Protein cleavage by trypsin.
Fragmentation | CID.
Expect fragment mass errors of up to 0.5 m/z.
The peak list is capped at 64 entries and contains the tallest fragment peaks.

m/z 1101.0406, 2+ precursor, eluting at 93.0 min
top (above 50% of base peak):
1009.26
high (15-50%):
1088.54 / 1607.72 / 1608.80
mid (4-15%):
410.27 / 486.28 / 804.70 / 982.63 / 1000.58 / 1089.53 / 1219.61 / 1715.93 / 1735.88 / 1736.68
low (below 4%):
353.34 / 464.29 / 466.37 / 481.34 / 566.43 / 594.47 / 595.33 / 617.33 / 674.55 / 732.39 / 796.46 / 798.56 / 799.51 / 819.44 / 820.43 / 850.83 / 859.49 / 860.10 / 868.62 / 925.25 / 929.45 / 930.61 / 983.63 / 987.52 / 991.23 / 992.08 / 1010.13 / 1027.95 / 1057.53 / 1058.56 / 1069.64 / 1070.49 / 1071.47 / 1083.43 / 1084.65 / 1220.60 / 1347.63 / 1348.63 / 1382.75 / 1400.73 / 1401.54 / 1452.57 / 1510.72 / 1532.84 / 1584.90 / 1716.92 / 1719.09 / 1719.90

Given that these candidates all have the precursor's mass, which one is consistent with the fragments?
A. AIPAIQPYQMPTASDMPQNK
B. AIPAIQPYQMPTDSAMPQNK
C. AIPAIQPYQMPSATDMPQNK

Select A (AIPAIQPYQMPTASDMPQNK). Count of matched b and y ions: 23 for A, 20 for B and 21 for C.

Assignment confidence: 99%
Fragment matches:
ion	m/z
b(5)	466.37
y(4)	486.28
b(6)	594.47
b(6) isotope	595.33
y(5)	617.33
y(6)	732.39
y(14)++	804.70
y(7)	819.44
y(7) isotope	820.43
y(15)-H2O++	859.49
y(15)++	868.62
y(16)++	925.25
b(9)	982.63
b(9) isotope	983.63
y(18)++	1009.26
y(10)	1088.54
y(10) isotope	1089.53
y(11)	1219.61
y(11) isotope	1220.60
b(13)	1382.75
y(14)	1607.72
y(14) isotope	1608.80
b(16)	1715.93
b(16) isotope	1716.92
y(15)	1735.88
y(15) isotope	1736.68